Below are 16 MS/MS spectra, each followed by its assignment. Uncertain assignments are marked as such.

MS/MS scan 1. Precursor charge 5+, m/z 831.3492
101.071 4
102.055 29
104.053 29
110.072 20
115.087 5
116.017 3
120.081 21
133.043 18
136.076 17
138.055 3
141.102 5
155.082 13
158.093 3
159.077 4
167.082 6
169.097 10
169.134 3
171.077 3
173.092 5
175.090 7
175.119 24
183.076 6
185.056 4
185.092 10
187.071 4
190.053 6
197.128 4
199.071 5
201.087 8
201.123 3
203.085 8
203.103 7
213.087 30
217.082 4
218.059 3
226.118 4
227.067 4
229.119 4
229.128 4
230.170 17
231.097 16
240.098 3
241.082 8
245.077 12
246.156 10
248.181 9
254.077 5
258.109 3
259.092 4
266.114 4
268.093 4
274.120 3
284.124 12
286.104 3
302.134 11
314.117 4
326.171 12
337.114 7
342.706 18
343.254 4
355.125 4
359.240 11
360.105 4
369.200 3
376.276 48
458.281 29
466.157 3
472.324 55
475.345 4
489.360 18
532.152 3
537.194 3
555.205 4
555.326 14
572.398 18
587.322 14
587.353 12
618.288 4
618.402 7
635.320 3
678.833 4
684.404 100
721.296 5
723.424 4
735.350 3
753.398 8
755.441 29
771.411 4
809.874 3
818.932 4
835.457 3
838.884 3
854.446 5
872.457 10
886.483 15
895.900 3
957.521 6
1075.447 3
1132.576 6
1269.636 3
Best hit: unknown
Observed mass: 4151.710 Da

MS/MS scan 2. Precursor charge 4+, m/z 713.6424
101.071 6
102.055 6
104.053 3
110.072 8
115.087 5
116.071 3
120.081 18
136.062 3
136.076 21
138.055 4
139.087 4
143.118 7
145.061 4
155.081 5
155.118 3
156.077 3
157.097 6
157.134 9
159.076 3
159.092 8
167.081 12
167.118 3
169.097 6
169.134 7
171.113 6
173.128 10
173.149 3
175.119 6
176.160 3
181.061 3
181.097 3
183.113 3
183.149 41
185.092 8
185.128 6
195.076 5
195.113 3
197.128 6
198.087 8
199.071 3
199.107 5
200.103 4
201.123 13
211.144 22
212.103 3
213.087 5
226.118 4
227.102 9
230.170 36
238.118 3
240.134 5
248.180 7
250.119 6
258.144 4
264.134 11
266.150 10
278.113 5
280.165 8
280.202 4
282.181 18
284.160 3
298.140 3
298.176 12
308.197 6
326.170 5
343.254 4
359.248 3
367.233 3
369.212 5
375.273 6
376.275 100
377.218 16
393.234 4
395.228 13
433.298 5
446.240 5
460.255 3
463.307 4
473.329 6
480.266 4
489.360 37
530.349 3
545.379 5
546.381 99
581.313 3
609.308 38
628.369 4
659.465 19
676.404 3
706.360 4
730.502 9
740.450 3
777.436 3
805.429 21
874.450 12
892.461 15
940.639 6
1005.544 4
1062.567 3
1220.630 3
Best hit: no peptide assigned
Observed mass: 2850.540 Da

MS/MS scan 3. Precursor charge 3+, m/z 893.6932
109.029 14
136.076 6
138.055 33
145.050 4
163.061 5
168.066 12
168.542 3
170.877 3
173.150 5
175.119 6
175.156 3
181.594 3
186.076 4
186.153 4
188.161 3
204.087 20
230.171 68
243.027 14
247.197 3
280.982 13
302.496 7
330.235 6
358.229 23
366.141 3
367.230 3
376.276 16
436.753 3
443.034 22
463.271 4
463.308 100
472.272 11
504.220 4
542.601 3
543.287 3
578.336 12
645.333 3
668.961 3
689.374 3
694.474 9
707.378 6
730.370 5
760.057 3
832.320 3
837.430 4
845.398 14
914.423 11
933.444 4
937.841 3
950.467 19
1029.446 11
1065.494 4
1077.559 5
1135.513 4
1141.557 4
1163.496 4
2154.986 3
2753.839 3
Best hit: none found
Observed mass: 2678.058 Da

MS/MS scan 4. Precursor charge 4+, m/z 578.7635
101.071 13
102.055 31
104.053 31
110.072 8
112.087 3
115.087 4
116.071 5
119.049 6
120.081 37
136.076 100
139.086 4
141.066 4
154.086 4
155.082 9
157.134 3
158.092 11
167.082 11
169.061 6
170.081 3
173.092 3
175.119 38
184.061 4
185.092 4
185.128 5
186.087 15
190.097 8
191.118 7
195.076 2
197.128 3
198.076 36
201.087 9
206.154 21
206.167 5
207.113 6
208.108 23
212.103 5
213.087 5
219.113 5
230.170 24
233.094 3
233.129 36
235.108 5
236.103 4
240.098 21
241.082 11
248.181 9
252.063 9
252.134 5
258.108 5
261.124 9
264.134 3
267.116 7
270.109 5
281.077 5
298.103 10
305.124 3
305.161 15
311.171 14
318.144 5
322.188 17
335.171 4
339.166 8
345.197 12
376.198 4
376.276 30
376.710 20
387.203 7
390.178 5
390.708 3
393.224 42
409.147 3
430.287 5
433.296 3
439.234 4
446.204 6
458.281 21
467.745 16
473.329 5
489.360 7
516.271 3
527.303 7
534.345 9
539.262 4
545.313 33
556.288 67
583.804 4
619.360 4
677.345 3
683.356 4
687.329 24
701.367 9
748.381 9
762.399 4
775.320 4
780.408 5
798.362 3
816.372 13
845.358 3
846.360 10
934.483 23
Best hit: no confident match
Observed mass: 2311.025 Da

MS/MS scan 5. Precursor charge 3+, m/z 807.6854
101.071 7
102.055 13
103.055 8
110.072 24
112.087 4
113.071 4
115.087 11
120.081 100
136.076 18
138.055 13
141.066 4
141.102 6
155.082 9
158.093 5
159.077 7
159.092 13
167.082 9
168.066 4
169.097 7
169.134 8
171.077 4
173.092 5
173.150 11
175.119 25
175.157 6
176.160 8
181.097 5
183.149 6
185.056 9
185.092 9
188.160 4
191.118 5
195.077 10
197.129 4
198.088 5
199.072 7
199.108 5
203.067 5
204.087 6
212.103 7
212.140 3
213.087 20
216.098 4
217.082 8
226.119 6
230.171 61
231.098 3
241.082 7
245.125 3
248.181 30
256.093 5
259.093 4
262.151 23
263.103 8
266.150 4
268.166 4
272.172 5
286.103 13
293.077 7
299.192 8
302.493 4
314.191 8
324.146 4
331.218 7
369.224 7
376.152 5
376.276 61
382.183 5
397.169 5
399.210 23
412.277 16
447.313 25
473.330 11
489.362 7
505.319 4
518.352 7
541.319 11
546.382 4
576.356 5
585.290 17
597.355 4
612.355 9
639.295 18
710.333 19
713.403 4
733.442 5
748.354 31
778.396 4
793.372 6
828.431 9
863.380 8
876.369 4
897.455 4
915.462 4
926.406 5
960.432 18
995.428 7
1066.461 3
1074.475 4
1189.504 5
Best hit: (tmt)-S(ph)LEATDSAFDNPDYWHSR picked at isotope +1 (0.99)
Explained intensity: 59%
Backbone bonds with an ion: 13 of 17
Source protein: Receptor tyrosine-protein kinase erbB-3 (ERBB3, P21860)
Position in protein: 1315-1332
Observed mass: 2420.034 Da (M+1 peak)
Fragment matches: 102.055 = imm. E, 110.072 = imm. H, 112.087 = imm. R-NH3, 120.081 = imm. F, 136.076 = imm. Y, 141.066 = int SA-H2O, 155.082 = int AT-H2O, 158.093 = y1-NH3+, 159.077 = int SA, 159.092 = imm. W, 173.092 = int AT, 175.119 = y1+, 185.056 = int DS-H2O, 185.092 = int PD-CO, 199.072 = int TD-H2O, 203.067 = int DS, 212.103 = int NP, 213.087 = int PD, 217.082 = int TD, 230.171 = cleaved tag, 245.125 = y2-NH3+, 262.151 = y2+, 263.103 = int FD, 324.146 = int WH, 376.152 = int PDY, 382.183 = y3-NH3+, 397.169 = b1+, 399.210 = y3+, 412.277 = b2-H3PO4+, 541.319 = b3-H3PO4+, 585.290 = y4+, 612.355 = b4-H3PO4+, 639.295 = b3+, 710.333 = b4+, 713.403 = b5-H3PO4+, 748.354 = y5+, 793.372 = b5-H2O+, 828.431 = b6-H3PO4+, 863.380 = y6+, 915.462 = b7-H3PO4+, 926.406 = b6+, 960.432 = y7+, 995.428 = b7-H2O+, 1066.461 = b8-H2O+, 1074.475 = y8+, 1189.504 = y9+

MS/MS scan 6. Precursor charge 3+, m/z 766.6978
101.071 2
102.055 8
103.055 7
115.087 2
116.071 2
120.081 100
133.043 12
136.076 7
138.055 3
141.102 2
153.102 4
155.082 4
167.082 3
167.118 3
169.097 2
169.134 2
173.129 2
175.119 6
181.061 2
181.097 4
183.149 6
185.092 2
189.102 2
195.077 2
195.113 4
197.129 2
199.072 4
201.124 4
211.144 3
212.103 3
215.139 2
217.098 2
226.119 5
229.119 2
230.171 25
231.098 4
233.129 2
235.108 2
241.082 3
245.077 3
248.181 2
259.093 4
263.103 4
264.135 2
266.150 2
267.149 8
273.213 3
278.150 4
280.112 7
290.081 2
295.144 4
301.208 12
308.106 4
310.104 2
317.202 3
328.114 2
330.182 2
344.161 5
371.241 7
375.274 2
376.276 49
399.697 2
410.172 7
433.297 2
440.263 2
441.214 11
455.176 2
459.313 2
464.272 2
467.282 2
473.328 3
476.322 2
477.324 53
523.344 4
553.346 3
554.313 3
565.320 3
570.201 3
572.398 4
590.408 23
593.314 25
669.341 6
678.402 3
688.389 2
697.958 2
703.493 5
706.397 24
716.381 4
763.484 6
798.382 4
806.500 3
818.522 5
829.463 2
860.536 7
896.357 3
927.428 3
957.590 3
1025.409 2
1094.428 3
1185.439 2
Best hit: not identified
Observed mass: 2297.072 Da

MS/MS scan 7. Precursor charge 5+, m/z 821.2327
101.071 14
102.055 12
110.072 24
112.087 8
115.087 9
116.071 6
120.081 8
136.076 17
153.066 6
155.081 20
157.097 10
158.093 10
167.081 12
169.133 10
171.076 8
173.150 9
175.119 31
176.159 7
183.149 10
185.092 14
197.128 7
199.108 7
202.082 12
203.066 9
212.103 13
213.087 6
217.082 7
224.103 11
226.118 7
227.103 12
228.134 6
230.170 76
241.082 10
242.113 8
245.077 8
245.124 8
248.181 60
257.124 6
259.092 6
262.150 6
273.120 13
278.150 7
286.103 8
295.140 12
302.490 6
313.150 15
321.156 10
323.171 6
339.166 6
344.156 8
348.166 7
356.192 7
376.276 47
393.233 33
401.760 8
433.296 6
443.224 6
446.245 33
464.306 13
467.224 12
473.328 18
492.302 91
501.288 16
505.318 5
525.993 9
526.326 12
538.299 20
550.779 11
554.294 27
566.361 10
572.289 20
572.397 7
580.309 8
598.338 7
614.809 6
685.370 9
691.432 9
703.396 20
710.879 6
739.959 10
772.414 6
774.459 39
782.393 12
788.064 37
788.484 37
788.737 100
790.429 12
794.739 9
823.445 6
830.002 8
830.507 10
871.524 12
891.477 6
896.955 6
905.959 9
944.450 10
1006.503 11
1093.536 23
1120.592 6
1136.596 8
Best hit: unassigned
Observed mass: 4101.127 Da

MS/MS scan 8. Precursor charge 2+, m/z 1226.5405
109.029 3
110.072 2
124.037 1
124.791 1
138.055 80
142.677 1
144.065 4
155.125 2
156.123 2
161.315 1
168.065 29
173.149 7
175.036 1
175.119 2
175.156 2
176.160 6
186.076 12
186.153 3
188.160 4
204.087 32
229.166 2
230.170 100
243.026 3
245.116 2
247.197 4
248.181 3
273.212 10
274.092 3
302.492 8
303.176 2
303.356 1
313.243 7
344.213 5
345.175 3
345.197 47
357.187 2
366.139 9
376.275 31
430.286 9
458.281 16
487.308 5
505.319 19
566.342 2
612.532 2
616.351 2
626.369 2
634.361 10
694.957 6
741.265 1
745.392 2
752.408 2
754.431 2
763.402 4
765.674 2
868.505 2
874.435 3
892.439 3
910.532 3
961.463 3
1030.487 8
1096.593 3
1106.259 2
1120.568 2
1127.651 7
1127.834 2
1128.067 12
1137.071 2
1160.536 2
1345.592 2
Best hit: (tmt)-DLPAQRGEES(ph)S(ph)EEEEK(tmt) picked at isotope +1 (0.99)
Explained intensity: 46%
Backbone bonds with an ion: 11 of 15
Source protein: HIRA-interacting protein 3 (HIRIP3, Q9BW71)
Position in protein: 150-165
Observed mass: 2451.066 Da (M+1 peak)
Fragment matches: 230.170 = cleaved tag, 345.197 = b1+, 376.275 = y1+, 430.286 = a2+, 458.281 = b2+, 487.308 = y2-H2O+, 505.319 = y2+, 616.351 = y3-H2O+, 626.369 = b4+, 634.361 = y3+, 745.392 = y4-H2O+, 754.431 = b5+, 763.402 = y4+, 874.435 = y5-H2O+, 892.439 = y5+, 910.532 = b6+, 961.463 = y6-H3PO4+, 1096.593 = b8+

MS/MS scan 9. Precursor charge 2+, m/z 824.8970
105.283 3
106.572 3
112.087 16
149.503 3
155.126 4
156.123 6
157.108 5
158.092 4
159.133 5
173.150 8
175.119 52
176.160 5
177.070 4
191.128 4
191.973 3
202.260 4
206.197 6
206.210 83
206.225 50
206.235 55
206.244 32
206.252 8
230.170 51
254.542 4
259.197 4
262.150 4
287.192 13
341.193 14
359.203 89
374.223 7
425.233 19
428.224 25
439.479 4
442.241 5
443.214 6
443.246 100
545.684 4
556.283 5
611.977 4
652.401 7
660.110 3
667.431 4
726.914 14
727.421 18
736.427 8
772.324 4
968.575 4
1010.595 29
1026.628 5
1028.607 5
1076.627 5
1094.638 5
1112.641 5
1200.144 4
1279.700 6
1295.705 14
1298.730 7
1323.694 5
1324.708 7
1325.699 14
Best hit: (tmt)-GSS(ph)PK(tmt)QS(ph)PSR (0.90) / (tmt)-GSS(ph)PK(tmt)QSPS(ph)R (0.05)
These differ only in where the modification sits.
Explained intensity: 47%
Backbone bonds with an ion: 5 of 9
Source protein: Catenin delta-2 (CTNND2, Q9UQB3)
Position in protein: 297-306
Observed mass: 1647.779 Da
Fragment matches (best match): 112.087 = imm. R-NH3, 157.108 = y1-H2O+, 158.092 = y1-NH3+, 175.119 = y1+, 230.170 = cleaved tag, 259.197 = a1+, 262.150 = y2+, 287.192 = b1+, 341.193 = y3-H2O+, 359.203 = y3+, 374.223 = b2+, 428.224 = y4-H3PO4+, 443.246 = b3-H3PO4+, 556.283 = y5-H3PO4+, 1010.595 = y7-H3PO4+

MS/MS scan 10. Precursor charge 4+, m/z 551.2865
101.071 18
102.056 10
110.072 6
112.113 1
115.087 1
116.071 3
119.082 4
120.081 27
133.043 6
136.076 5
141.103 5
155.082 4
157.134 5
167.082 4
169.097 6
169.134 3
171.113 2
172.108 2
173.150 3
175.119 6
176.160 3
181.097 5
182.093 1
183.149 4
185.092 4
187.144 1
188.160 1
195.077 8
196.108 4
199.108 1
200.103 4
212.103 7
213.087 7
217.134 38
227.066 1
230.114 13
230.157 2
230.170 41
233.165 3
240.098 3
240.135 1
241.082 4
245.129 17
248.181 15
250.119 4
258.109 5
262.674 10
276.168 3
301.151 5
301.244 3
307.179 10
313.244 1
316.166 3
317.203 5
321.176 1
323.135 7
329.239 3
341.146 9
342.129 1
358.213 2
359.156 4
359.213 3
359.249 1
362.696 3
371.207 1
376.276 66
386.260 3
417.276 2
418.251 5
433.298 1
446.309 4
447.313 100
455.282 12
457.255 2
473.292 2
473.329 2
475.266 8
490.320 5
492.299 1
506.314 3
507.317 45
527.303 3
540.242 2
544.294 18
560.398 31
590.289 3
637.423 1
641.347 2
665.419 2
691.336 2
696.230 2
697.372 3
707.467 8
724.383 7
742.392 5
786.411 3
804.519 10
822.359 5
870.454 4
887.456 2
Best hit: no confident match
Observed mass: 2201.117 Da

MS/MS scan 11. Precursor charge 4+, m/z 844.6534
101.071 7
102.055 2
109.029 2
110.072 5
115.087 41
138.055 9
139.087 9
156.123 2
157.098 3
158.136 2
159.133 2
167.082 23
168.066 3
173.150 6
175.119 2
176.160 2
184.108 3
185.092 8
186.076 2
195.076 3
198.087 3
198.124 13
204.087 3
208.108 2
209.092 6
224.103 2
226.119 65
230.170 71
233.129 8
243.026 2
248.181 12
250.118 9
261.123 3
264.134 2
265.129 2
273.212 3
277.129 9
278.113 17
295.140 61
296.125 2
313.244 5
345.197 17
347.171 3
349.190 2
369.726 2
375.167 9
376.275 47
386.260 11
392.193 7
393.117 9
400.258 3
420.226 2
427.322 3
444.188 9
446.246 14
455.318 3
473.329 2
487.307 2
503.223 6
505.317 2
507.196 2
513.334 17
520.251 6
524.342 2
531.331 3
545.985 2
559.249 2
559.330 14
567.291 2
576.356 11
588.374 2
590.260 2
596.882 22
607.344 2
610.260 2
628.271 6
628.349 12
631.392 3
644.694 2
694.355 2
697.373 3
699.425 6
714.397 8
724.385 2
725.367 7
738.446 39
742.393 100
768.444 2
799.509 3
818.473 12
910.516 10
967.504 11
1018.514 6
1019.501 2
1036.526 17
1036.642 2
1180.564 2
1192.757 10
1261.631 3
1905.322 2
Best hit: no peptide assigned
Observed mass: 3374.584 Da

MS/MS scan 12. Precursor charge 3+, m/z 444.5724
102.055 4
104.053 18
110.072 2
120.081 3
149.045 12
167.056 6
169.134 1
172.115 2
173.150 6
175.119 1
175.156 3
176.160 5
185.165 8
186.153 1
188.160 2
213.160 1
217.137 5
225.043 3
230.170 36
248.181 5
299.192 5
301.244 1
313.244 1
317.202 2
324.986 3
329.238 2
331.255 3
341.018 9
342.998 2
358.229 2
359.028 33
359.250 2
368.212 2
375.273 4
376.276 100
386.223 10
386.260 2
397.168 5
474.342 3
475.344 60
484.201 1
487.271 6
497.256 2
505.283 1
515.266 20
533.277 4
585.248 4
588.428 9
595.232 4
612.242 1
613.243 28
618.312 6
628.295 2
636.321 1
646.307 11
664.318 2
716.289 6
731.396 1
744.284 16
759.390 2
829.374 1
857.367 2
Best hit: (tmt)-S(ph)SEMLVK(tmt) (0.65) / (tmt)-SS(ph)EMLVK(tmt) (0.35)
These differ only in where the modification sits.
Source protein: Kinesin light chain 2 (KLC2, Q9H0B6)
Position in protein: 556-562
Observed mass: 1330.695 Da
Fragment matches (best match): 102.055 = imm. E, 104.053 = imm. M, 185.165 = int LV-CO, 213.160 = int LV, 230.170 = cleaved tag, 359.250 = y1-NH3+, 376.276 = y1+, 386.223 = b2-H3PO4+, 397.168 = b1+, 475.344 = y2+, 484.201 = b2+, 515.266 = b3-H3PO4+, 585.248 = a3+, 588.428 = y3+, 595.232 = b3-H2O+, 613.243 = b3+, 646.307 = b4-H3PO4+, 716.289 = a4+, 744.284 = b4+, 759.390 = b5-H3PO4+, 829.374 = a5+, 857.367 = b5+

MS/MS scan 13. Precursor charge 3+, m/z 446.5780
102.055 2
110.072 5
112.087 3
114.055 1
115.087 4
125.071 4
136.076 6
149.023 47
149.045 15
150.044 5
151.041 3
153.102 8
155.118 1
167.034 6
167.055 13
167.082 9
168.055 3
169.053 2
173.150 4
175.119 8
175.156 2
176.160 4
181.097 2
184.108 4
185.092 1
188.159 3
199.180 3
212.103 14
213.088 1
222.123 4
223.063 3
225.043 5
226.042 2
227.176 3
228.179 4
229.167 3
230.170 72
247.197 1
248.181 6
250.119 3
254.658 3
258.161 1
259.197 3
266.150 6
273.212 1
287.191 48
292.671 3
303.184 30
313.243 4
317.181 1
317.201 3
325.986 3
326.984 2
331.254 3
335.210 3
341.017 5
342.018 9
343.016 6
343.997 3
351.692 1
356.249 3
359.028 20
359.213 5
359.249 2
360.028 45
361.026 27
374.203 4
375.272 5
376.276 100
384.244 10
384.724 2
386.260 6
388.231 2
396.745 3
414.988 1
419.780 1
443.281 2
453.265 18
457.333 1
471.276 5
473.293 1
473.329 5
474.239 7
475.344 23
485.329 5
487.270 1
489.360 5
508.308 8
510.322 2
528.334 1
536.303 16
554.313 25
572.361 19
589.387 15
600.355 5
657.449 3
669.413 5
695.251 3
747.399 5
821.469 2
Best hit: (tmt)-GPST(ph)PNVK(tmt) (0.90) / (tmt)-GPS(ph)TPNVK(tmt) (0.10)
These differ only in where the modification sits.
Explained intensity: 42%
Backbone bonds with an ion: 6 of 7
Observed mass: 1336.712 Da
Fragment matches (best match): 230.170 = cleaved tag, 259.197 = a1+, 287.191 = b1+, 335.210 = y4-NH3++, 356.249 = a2+, 359.249 = y1-NH3+, 376.276 = y1+, 384.244 = b2+, 443.281 = a3+, 453.265 = b3-H2O+, 457.333 = y2-H2O+, 471.276 = b3+, 475.344 = y2+, 554.313 = b4-H3PO4+, 572.361 = y3-NH3+, 589.387 = y3+, 669.413 = y4-NH3+

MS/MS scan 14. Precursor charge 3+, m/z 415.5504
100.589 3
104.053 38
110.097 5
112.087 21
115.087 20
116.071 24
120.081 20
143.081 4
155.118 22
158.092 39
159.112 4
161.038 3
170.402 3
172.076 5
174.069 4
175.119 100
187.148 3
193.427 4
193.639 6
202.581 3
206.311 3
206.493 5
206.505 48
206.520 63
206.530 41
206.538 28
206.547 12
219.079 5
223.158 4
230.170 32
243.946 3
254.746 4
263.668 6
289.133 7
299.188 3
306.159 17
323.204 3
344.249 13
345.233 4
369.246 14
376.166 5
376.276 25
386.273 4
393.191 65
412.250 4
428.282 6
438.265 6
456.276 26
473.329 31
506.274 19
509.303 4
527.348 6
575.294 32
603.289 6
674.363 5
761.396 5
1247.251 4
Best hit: (tmt)-RSVS(ph)LSMR (0.98)
Explained intensity: 47%
Backbone bonds with an ion: 5 of 7
Source protein: BCL2/adenovirus E1B 19 kDa protein-interacting protein 3-like (BNIP3L, O60238)
Position in protein: 163-170
Observed mass: 1243.629 Da
Fragment matches: 104.053 = imm. M, 112.087 = imm. R-NH3, 158.092 = y1-NH3+, 175.119 = y1+, 193.639 = b1++, 219.079 = int SM, 230.170 = cleaved tag, 289.133 = y2-NH3+, 306.159 = y2+, 376.166 = y3-NH3+, 386.273 = b1+, 393.191 = y3+, 456.276 = b2-NH3+, 506.274 = y4+, 575.294 = y5-H3PO4+, 674.363 = y6-H3PO4+, 761.396 = y7-H3PO4+

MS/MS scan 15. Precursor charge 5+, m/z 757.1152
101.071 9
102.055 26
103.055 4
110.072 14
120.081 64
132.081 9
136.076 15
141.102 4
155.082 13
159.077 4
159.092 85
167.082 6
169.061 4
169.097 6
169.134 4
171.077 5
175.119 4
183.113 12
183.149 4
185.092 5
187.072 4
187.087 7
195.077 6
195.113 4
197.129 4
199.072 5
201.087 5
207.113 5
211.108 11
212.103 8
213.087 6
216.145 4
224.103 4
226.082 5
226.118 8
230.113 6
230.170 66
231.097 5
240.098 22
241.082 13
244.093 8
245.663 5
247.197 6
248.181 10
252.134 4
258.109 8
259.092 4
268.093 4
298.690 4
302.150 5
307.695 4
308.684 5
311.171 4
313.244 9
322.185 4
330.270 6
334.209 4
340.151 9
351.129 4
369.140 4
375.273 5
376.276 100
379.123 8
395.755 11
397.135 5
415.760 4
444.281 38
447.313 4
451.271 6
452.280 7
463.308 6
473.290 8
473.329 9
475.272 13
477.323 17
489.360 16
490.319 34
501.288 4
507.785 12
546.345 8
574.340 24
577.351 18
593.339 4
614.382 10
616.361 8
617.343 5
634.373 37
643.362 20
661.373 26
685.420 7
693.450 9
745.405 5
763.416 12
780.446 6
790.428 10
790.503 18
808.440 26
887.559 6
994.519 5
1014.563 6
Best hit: no reliable match
Observed mass: 3780.540 Da

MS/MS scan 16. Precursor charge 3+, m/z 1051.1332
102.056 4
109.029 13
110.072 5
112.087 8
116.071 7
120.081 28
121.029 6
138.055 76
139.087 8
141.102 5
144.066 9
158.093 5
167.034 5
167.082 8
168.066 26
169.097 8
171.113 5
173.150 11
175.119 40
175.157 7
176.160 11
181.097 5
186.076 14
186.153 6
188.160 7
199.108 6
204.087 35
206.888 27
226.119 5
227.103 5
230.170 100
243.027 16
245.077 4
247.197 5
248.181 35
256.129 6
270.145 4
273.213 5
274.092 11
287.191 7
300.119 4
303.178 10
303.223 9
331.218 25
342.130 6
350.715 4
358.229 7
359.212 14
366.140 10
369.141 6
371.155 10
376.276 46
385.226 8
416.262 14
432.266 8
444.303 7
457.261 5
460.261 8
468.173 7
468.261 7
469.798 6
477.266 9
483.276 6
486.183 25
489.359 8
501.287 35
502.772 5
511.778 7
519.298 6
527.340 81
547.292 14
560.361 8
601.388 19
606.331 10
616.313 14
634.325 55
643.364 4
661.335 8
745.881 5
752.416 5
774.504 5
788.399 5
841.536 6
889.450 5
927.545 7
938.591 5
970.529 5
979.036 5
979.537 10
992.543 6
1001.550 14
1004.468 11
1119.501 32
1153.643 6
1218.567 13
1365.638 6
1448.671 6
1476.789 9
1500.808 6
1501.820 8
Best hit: (tmt)-ETSSPGTDDVFTPAPSDS(ph)PSS(ph)QRIQR (0.45) / (tmt)-ETSSPGTDDVFTPAPSDS(ph)PS(ph)SQRIQR (0.15) / (tmt)-ETSSPGTDDVFTPAPS(ph)DSPSS(ph)QRIQR (0.10) / (tmt)-ETSSPGTDDVFTPAPSDSPS(ph)S(ph)QRIQR (0.10)
These differ only in where the modification sits.
Observed mass: 3150.378 Da
Fragment matches (best match): 102.056 = imm. E, 112.087 = imm. R-NH3, 120.081 = imm. F, 158.093 = y1-NH3+, 175.119 = y1+, 230.170 = cleaved tag, 256.129 = int PGT, 270.145 = int TPA, 300.119 = int PSD, 303.178 = y2+, 331.218 = a1+, 350.715 = y5++, 359.212 = b1+, 371.155 = int PGTD, 385.226 = y6-H3PO4++, 416.262 = y3+, 432.266 = a2+, 460.261 = b2+, 477.266 = y8-H3PO4++, 486.183 = int PGTDD, 519.298 = a3+, 547.292 = b3+, 606.331 = a4+, 616.313 = b4-H2O+, 634.325 = b4+, 788.399 = b6+, 889.450 = b7+, 1004.468 = b8+, 1119.501 = b9+, 1218.567 = b10+, 1365.638 = b11+, 1448.671 = b12-H2O+

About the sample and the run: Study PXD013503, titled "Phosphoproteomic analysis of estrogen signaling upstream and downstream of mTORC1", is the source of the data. The biological material was derived from Homo sapiens. Source instrument: Q Exactive.